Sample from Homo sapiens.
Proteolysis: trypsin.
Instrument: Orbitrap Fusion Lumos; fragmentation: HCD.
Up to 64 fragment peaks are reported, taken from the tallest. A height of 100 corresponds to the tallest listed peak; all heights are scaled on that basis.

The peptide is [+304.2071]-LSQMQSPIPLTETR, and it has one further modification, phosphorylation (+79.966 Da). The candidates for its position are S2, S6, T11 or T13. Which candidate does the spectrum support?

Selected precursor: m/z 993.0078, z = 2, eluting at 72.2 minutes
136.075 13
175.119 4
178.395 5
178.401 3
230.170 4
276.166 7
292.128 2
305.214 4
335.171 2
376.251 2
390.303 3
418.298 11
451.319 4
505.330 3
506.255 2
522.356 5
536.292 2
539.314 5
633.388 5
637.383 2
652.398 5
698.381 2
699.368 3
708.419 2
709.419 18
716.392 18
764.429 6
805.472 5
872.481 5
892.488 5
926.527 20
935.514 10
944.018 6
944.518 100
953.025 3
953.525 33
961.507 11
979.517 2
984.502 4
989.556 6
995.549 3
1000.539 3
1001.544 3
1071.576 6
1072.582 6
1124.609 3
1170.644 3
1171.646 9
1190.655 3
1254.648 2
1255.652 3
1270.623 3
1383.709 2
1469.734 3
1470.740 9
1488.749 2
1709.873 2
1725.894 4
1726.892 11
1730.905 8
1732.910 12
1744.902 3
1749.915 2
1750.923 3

Evidence: b(3) at 633.388, b(4) at 764.429 and b(5) at 892.488. Fits S6. Does not fit S2. Ion evidence (y(4) at 506.255, y(6) at 716.392 and y(8) at 926.527) fits S6, not T11. Take y(2) at 276.166, y(6) at 716.392 and y(8) at 926.527: this evidence fits S6 and not T13. S6 bears the modification, and the peptide is [+304.2071]-LSQMQS[+79.9663]PIPLTETR.

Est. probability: 99%
Assignments: 175.12 is y(1) | 276.17 is y(2) | 506.26 is y(4) | 716.39 is y(6) | 926.53 is y(8) | 418.30 is b(1) | 505.33 is b(2) | 633.39 is b(3) | 764.43 is b(4) | 892.49 is b(5) | 698.38 is y(6)-H2O | 699.37 is y(6)-NH3 | 995.55 is y(9)-H3PO4 | 1254.65 is y(11)-H3PO4 | 1469.73 is y(13)-H3PO4 | 961.51 is b(6)-H3PO4 | 1171.65 is b(8)-H3PO4 | 390.30 is a(1) | 944.02 is precursor-H3PO4²⁺ | 984.50 is precursor-NH3²⁺ | 305.21 is intact tag